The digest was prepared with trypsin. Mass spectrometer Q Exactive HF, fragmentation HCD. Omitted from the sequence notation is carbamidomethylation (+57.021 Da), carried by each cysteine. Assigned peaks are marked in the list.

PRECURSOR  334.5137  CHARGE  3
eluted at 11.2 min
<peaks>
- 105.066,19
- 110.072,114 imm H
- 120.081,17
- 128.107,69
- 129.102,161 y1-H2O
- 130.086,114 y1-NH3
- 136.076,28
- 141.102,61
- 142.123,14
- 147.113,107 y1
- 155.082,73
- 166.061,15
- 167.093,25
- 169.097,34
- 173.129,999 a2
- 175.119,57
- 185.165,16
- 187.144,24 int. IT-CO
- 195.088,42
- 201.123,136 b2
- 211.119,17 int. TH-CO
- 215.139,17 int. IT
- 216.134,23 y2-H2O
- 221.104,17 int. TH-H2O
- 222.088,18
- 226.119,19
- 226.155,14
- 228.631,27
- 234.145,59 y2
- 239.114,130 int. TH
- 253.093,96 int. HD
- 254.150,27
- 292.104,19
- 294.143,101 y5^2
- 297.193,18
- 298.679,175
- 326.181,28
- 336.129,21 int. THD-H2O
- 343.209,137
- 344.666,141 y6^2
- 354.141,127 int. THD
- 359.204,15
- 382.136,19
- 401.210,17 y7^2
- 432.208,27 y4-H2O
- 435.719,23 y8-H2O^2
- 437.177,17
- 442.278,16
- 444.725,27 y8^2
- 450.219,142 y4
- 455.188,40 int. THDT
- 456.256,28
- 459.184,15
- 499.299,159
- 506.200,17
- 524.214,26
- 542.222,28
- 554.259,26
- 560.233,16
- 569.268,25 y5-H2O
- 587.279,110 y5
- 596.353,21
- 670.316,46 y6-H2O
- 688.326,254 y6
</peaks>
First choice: ISITHDTSK
How sure: 99%
Next best: none close
Molecular formula: C42H72N12O16 | Matched intensity: 70% | Bond coverage: 7 of 8 | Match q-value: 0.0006 | Neutral mass: 1000.519 Da